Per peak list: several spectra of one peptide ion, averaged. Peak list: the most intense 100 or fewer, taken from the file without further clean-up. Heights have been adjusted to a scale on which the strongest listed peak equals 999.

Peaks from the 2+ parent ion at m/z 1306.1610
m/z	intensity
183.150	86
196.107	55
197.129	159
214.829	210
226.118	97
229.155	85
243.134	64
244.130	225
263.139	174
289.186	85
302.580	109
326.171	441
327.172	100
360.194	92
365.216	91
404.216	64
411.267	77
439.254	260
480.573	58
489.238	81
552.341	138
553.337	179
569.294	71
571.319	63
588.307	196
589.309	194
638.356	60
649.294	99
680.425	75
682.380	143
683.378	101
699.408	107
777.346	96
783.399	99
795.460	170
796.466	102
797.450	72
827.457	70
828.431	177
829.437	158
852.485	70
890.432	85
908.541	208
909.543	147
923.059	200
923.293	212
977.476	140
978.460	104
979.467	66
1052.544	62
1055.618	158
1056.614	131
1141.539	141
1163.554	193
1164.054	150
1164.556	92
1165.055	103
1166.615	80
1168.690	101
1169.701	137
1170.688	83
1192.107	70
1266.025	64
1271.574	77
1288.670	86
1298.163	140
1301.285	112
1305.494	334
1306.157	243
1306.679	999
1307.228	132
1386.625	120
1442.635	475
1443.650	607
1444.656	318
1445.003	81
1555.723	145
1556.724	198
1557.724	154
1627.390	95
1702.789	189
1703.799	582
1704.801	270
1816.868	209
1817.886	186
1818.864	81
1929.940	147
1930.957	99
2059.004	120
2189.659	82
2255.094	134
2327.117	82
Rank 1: IDKPVELIFIGN(deam)MYSLQNMDAAK
Confidence: firm, 99%
Chemical formula: C117H187N27O36S2
Calculated monoisotopic mass: 2610.3073 Da
Peak assignments: y13 1443.650, y15 1703.799, int(PVE) 326.171, y13 isotope 1444.656, y15 isotope 1704.801, int(PVEL) 439.254, prec++ 1306.157, y16 1816.868, b8 908.541, y14 1556.724, y16 isotope 1817.886, b5 553.337, b7 795.460, b9 1055.618, y14 isotope 1557.724, b8 isotope 909.543, y17 1929.940, b6 682.380, y9 977.476, int(PVELI) 552.341, b10 isotope 1169.701, y20 2255.094, b9 isotope 1056.614, y12 1386.625, y18 2059.004, int(PVELIF) 699.408, b7 isotope 796.466, b10 1168.690, b6 isotope 683.378, int(PVE) isotope 327.172, y17 isotope 1930.957, y6 649.294, y7 777.346, y8 890.432, y3 289.186, b10 2nd isotope 1170.688, y16 2nd isotope 1818.864, y11 1271.574, y21++ 1192.107, y4 404.216

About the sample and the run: Organism of origin: Escherichia coli. Precursors were fragmented using HCD.